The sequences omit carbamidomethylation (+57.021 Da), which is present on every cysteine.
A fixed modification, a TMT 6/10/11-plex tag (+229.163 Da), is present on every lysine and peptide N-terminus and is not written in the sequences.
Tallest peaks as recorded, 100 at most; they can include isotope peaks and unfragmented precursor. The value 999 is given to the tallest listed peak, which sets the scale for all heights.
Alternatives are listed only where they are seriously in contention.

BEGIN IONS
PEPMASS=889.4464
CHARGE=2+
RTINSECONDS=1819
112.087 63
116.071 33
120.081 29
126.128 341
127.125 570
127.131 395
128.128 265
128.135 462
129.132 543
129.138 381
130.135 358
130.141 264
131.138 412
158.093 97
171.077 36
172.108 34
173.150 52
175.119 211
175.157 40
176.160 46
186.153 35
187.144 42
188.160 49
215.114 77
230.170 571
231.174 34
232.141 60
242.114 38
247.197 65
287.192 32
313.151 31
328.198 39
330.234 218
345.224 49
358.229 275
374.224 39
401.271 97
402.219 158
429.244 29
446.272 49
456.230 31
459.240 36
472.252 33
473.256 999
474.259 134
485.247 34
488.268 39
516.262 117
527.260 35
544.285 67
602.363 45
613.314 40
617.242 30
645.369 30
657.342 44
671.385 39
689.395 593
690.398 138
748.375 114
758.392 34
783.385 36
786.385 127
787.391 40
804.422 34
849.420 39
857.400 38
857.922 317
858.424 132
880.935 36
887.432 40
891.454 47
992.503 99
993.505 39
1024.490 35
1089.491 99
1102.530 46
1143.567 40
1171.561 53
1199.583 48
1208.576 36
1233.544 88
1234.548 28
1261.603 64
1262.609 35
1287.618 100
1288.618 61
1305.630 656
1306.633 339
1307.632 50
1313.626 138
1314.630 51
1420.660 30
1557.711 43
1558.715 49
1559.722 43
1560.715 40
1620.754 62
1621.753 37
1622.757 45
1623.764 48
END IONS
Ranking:
1. QDPSETSDSGVTLGR 0.99
Modifications: only the fixed ones; Molecular formula: C69[13C]4H121N20[15N]O30; Monoisotopic mass: 1776.8693 Da; Mass error: +5.0 ppm; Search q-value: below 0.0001; Protein's organism: Mus musculus; Precursor neutral mass: 1776.878 Da; Order taken from the database: none
Explained peaks: 473.256: b2; 1305.630: y13; 689.395: y7; 230.170: tag ion; 127.125: reporter ion; 129.132: reporter ion; 128.135: reporter ion; 131.138: reporter ion; 127.131: reporter ion; 129.138: reporter ion; 130.135: reporter ion; 126.128: reporter ion; 1306.633: y13 isotope; 358.229: b1; 128.128: reporter ion; 130.141: reporter ion; 330.234: a1; 175.119: y1; 690.398: y7 isotope; 474.259: b2 isotope; 786.385: b5; 1287.618: y13-18; 1089.491: b8; 992.503: y10; 158.093: y1-17; 1233.544: b10; 215.114: y2-17; 112.087: R-17 immonium; 1288.618: y13-18 isotope; 232.141: y2; 1307.632: y13 2nd isotope; 446.272: y4; 345.224: y3; 891.454: y9; 602.363: y6; 657.342: b4; 887.432: b6; 787.391: b5 isotope; 328.198: y3-17; 993.505: y10 isotope; 671.385: y7-18; 880.935: precursor-17^2+; 1208.576: y12; 758.392: a5; 231.174: tag ion isotope; 804.422: y8; 456.230: b2-17; 1420.660: y14; 617.242: PSETSD internal; 429.244: y4-17; 1234.548: b10 isotope

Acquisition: In terms of species, the sample is from Mus musculus. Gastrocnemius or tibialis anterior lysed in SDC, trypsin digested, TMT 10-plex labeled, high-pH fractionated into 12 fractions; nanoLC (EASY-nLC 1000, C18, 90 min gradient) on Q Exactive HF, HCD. Proteins were subjected to digestion with trypsin. Mass spectrometer used: Q Exactive HF.